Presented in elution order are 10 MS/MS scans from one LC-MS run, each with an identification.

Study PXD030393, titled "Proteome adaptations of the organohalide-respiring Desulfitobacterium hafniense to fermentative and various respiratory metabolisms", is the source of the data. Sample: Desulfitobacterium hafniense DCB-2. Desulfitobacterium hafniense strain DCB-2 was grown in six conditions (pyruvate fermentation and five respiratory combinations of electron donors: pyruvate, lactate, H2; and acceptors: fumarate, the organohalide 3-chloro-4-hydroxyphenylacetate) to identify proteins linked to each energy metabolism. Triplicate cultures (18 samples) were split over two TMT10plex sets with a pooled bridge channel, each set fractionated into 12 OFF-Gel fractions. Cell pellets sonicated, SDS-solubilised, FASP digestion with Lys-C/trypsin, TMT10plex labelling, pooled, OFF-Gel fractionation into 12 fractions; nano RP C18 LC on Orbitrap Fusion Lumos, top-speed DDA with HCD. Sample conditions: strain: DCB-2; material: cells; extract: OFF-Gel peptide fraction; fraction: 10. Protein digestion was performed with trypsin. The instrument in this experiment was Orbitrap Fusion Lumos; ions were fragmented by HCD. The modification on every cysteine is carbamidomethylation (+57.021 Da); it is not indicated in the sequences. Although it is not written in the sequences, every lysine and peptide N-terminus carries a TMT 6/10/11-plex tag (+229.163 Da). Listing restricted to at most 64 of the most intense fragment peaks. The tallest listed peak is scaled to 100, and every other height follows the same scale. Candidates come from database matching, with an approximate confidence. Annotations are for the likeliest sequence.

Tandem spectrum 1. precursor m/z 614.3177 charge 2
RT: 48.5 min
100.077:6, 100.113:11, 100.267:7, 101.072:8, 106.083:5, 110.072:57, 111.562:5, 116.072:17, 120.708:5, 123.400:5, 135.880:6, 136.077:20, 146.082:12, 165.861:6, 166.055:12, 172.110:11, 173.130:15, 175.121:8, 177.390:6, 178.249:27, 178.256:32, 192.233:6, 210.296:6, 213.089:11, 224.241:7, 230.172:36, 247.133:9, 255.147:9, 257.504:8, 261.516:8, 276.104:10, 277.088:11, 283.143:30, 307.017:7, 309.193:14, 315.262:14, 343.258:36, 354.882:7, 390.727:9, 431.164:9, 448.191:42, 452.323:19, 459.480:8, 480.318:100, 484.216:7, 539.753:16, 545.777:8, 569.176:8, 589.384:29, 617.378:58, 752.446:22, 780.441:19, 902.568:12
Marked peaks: y1 166.055, y4 448.191, b1 343.258, b2 480.318, b3 617.378, b4 780.441, b4^2 390.727, y2-18 276.104, y2-17 277.088, y4-17 431.164, a1 315.262, a2 452.323, a3 589.384, a4 752.446, internal-PGQ 283.143, immonium Q 101.072, immonium H 110.072, immonium Y 136.077, whole tag 230.172
First choice: LHHYPGQM[Oxidation]
Confidence in the match: near certain, 98%

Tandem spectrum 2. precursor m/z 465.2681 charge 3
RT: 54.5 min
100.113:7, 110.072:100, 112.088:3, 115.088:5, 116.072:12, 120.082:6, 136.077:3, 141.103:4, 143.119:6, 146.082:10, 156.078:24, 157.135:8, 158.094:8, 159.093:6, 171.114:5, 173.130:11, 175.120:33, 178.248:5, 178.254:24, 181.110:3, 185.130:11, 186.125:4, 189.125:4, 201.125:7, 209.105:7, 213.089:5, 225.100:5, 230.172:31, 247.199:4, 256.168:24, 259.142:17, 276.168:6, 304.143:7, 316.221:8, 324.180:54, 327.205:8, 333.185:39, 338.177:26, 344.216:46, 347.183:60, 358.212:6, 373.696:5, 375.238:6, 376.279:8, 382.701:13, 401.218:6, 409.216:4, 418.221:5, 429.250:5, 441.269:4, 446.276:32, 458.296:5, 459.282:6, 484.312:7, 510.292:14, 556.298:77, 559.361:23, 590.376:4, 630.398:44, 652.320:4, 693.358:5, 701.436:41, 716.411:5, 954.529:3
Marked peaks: y1 175.120, y2 276.168, y3 375.238, y4 446.276, y5 559.361, y6 630.398, y7 701.436, b1 344.216, b2 441.269, b3 556.298, b4 693.358, b4^2 347.183, b5^2 382.701, b6^2 418.221, y1-17 158.094, y2-17 259.142, y3-17 358.212, y4-17 429.250, b4-18^2 338.177, b5-18^2 373.696, b6-18^2 409.216, a1 316.221, internal-AV-28 143.119, internal-AI-28 157.135, internal-AV 171.114, internal-VT-28 173.130, internal-HA-28 181.110, internal-AI 185.130, internal-VT 201.125, internal-HA 209.105, internal-PN[Deamidated] 213.089, internal-AAI 256.168, internal-AAIA 327.205, immonium H 110.072, immonium R-17 112.088, whole tag 230.172
First choice: NPN[Deamidated]HAAIAVTR
Confidence in the match: near certain, 99%

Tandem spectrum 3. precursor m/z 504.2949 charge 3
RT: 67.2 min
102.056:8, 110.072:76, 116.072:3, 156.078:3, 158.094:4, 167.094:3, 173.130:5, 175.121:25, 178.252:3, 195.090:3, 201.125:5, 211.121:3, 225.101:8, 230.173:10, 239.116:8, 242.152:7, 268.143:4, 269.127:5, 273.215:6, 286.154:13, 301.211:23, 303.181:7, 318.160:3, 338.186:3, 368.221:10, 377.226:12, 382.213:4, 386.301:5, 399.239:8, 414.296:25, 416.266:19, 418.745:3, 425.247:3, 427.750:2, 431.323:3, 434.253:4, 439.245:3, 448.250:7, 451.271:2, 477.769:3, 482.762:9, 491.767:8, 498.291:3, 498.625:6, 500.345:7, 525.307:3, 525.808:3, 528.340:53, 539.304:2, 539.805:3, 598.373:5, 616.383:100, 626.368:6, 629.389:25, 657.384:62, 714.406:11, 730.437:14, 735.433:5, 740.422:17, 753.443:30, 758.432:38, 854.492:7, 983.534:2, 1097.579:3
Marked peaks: y1 175.121, y2 303.181, y3 416.266, y5 616.383, y6 753.443, y6^2 377.226, y7 854.492, y7^2 427.750, y8 983.534, y9 1097.579, b1 301.211, b2 414.296, b3 528.340, b4 657.384, b5 758.432, b6^2 448.250, b7^2 491.767, y1-17 158.094, y2-17 286.154, y3-17 399.239, y5-18 598.373, y6-18 735.433, y6-18^2 368.221, y7-18^2 418.745, b5-18 740.422, b6-18^2 439.245, b7-18^2 482.762, b8-18^2 539.304, a1 273.215, a2 386.301, a3 500.345, a4 629.389, a5 730.437, p-18^3 498.291, internal-SI-28 173.130, internal-SI 201.125, internal-TH-28 211.121, internal-HS 225.101, internal-TH 239.116, internal-LQ 242.152, internal-HSI 338.186, internal-HSIL 451.271, immonium E 102.056, immonium H 110.072, whole tag 230.173, b8-18^2 isotope 539.805
First choice: ALNETHSILQR
Confidence in the match: near certain, 99%

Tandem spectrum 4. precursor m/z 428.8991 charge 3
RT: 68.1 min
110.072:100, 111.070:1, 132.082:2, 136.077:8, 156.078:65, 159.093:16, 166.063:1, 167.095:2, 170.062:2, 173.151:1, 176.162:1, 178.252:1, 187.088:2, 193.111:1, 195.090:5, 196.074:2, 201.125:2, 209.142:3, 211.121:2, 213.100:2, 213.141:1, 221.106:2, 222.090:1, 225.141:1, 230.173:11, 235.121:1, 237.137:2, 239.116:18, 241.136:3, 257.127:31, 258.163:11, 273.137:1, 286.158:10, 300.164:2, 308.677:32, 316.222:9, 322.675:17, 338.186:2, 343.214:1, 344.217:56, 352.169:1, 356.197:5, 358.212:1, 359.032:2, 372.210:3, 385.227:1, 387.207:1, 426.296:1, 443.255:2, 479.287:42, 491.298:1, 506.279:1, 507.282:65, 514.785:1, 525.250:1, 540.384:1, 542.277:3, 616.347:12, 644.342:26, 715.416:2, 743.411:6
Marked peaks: y1 156.078, y2 257.127, y3 356.197, y4 542.277, b1 344.217, b2 507.282, b3 644.342, b3^2 322.675, b4 743.411, b4^2 372.210, b6^2 514.785, y2-18 239.116, y3-18 338.186, a1 316.222, a2 479.287, a3 616.347, a4 715.416, internal-VT 201.125, internal-HV-28 209.142, internal-HV 237.137, internal-VW-28 258.163, internal-VW 286.158, internal-VWV 385.227, internal-WVT 387.207, immonium H 110.072, immonium Y 136.077, immonium W 159.093, whole tag 230.173
First choice: NYHVWVTH
Confidence in the match: near certain, 99%

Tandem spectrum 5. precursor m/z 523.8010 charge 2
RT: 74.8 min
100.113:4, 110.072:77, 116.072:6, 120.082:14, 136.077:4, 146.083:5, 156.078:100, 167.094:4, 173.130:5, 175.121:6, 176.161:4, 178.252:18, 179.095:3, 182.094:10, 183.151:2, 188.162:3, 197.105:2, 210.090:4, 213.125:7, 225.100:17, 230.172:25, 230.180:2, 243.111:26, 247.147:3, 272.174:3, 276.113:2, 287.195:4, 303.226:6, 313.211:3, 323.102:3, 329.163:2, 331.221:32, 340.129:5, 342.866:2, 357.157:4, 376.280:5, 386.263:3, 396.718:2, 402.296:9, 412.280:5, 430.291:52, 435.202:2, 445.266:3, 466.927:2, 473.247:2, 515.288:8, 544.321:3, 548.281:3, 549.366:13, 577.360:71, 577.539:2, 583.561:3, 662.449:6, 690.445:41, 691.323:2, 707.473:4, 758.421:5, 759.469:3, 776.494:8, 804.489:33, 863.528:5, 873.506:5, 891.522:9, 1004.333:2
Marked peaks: y1 156.078, y2 243.111, y3 357.157, b1 331.221, b2 430.291, b3 577.360, b4 690.445, b5 804.489, b6 891.522, y2-18 225.100, y3-17 340.129, b2-18 412.280, b6-18 873.506, a1 303.226, a2 402.296, a3 549.366, a4 662.449, a5 776.494, a6 863.528, p-17^2 515.288, internal-VF 247.147, immonium H 110.072, immonium F 120.082, whole tag 230.172
First choice: TVFLNSH
Confidence in the match: near certain, 98%

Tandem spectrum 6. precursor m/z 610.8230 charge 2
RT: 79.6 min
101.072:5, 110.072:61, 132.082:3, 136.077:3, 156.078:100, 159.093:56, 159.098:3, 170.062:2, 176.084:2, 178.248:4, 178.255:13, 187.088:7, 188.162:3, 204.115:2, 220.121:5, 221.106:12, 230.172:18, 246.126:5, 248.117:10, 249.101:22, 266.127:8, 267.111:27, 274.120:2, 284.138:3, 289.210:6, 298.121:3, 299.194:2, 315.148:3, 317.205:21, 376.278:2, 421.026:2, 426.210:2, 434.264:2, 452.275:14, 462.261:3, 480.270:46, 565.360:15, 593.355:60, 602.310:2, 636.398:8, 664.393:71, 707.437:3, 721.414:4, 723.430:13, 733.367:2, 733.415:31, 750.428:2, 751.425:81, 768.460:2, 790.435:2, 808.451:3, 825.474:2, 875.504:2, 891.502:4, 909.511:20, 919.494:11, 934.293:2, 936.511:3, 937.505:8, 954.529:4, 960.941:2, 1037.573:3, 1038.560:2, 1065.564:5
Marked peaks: y1 156.078, y2 284.138, b1 317.205, b2 480.270, b3 593.355, b4 664.393, b5 751.425, b6 937.505, b7 1065.564, y2-18 266.127, y2-17 267.111, b2-18 462.261, b5-18 733.415, b6-18 919.494, a1 289.210, a2 452.275, a3 565.360, a4 636.398, a5 723.430, a6 909.511, a7 1037.573, p-17^2 602.310, internal-SW-28 246.126, internal-SW 274.120, internal-WQ 315.148, immonium Q 101.072, immonium H 110.072, immonium Y 136.077, immonium W 159.093, whole tag 230.172
First choice: SYLASWQH
Confidence in the match: near certain, 99%

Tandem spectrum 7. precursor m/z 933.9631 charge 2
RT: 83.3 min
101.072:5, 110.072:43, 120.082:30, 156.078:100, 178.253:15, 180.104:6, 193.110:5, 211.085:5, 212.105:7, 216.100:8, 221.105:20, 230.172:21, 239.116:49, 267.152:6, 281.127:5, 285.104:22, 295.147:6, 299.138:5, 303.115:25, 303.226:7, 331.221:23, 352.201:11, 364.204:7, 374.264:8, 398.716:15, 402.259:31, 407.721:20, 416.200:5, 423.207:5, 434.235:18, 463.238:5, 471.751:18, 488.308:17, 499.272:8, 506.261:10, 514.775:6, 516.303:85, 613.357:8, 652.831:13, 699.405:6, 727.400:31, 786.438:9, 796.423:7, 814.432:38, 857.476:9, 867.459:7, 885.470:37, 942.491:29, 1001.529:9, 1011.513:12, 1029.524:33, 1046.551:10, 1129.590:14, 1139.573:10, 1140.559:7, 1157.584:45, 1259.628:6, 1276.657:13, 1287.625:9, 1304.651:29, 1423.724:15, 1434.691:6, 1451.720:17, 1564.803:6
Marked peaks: y1 156.078, y2 303.115, y3 416.200, b1 331.221, b2 402.259, b3 516.303, b4 613.357, b5 727.400, b6 814.432, b7 885.470, b8 942.491, b9 1029.524, b10 1157.584, b11 1304.651, b12 1451.720, b13 1564.803, y2-64 239.116, y2-18 285.104, y3-64 352.201, b3-17 499.272, b6-18 796.423, b7-18 867.459, b9-18 1011.513, b10-18 1139.573, b10-17 1140.559, b11-17 1287.625, b12-17 1434.691, a1 303.226, a2 374.264, a3 488.308, a5 699.405, a6 786.438, a7 857.476, a9 1001.529, a10 1129.590, a11 1276.657, a12 1423.724, internal-NP 212.105, internal-SQ 216.100, internal-FF-28 267.152, internal-PNS-18 281.127, internal-FF 295.147, internal-PNS 299.138, internal-QFF 423.207, immonium Q 101.072, immonium H 110.072, immonium F 120.082, whole tag 230.172
First choice: TANPNSAGSQFFLM[Oxidation]H
Confidence in the match: near certain, 99%

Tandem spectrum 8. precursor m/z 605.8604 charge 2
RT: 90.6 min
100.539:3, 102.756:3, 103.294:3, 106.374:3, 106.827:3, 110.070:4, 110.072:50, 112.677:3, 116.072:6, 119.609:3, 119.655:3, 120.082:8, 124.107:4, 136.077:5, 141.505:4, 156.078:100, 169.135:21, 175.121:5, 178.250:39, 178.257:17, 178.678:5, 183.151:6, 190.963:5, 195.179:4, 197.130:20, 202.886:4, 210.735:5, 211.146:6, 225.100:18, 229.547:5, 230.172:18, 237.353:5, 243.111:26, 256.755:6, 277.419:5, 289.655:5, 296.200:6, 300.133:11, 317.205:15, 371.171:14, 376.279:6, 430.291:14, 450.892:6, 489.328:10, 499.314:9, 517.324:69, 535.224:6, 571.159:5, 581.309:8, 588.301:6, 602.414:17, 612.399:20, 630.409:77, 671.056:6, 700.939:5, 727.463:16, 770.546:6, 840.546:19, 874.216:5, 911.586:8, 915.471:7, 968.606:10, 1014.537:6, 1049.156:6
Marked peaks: y1 156.078, y2 243.111, y3 300.133, y4 371.171, y6 581.309, b1 317.205, b2 430.291, b3 517.324, b4 630.409, b5 727.463, b6 840.546, b7 911.586, b8 968.606, y2-18 225.100, b3-18 499.314, b4-18 612.399, a3 489.328, a4 602.414, internal-LP-28 183.151, internal-LP 211.146, immonium H 110.072, whole tag 230.172
First choice: SLSLPLAGSH
Confidence in the match: near certain, 99%

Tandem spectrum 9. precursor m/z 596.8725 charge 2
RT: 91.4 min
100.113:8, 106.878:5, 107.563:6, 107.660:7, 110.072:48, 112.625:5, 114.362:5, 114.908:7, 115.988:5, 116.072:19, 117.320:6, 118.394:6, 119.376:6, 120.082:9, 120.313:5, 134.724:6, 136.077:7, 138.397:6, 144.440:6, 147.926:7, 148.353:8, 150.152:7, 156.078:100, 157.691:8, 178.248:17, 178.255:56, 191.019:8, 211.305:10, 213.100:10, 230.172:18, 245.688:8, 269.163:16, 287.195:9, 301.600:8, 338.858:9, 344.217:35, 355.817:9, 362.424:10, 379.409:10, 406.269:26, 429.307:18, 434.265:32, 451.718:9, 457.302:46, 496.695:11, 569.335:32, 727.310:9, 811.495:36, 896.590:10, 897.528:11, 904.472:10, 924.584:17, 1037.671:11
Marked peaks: y1 156.078, y2 269.163, b1 344.217, b2 457.302, b6 811.495, b7 924.584, b8 1037.671, a2 429.307, a7 896.590, immonium H 110.072, whole tag 230.172
First choice: NIPVGTLLH
Confidence in the match: near certain, 98%

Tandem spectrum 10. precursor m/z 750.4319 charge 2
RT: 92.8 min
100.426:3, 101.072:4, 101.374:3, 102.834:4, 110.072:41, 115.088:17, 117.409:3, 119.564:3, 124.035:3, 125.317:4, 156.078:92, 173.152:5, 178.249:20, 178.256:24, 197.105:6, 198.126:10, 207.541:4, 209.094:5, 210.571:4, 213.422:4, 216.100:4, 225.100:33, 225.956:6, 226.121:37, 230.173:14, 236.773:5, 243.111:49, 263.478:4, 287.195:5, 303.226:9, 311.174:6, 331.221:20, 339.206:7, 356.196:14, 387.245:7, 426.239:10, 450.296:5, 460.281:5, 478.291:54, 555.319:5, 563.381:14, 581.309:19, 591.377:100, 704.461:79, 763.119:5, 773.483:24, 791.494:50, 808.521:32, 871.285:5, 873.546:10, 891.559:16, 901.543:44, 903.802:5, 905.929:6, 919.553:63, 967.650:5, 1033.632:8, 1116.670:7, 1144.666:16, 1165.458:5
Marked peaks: y1 156.078, y2 243.111, y3 356.196, y5 581.309, b1 331.221, b2 478.291, b3 591.377, b4 704.461, b5 791.494, b6 919.553, b8 1144.666, y2-18 225.100, b2-18 460.281, b5-18 773.483, b6-18 901.543, a1 303.226, a2 450.296, a3 563.381, a6 891.559, a8 1116.670, internal-QP-28 198.126, internal-SQ 216.100, internal-QP 226.121, internal-PQL 339.206, internal-ISQP 426.239, immonium Q 101.072, immonium H 110.072, whole tag 230.173
First choice: TFLISQPQLSH
Confidence in the match: near certain, 99%